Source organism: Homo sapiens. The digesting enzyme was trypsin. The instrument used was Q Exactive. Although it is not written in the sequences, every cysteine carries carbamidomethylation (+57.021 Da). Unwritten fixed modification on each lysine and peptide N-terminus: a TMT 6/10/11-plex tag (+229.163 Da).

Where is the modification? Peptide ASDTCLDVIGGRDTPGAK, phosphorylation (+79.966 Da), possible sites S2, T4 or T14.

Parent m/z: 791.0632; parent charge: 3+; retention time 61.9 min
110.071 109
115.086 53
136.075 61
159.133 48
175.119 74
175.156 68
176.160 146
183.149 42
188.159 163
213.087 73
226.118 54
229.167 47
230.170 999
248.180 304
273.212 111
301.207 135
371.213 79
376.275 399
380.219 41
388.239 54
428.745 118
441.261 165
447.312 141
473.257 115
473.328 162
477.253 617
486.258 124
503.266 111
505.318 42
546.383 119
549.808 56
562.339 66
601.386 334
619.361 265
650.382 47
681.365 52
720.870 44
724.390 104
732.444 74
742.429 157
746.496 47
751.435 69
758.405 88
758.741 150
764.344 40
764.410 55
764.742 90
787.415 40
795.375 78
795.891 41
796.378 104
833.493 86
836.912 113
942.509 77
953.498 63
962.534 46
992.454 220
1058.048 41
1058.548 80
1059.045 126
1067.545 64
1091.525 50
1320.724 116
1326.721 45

The modification sits at T14, so the peptide is ASDTCLDVIGGRDT(+79.97)PGAK. ion(s): b5 at 764.344, b7 at 992.454 and b8 at 1091.525 | fits: T14 | does not fit: T4. The modification must be on T14, not on S2, to fit b2 at 388.239, b3 at 503.266 and b7 at 992.454.

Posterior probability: 0.99
Assigned peaks: 226.118 internal PGA; 230.170 tag ion; 273.212 a1; 301.207 b1; 376.275 y1; 388.239 b2; 447.312 y2; 503.266 b3; 601.386 y4; 681.365 y11-H2O^2; 758.405 prec-H3PO4^3; 758.741 prec-H3PO4^3 13C; 764.344 b5; 836.912 b14-H3PO4^2; 992.454 b7; 1091.525 b8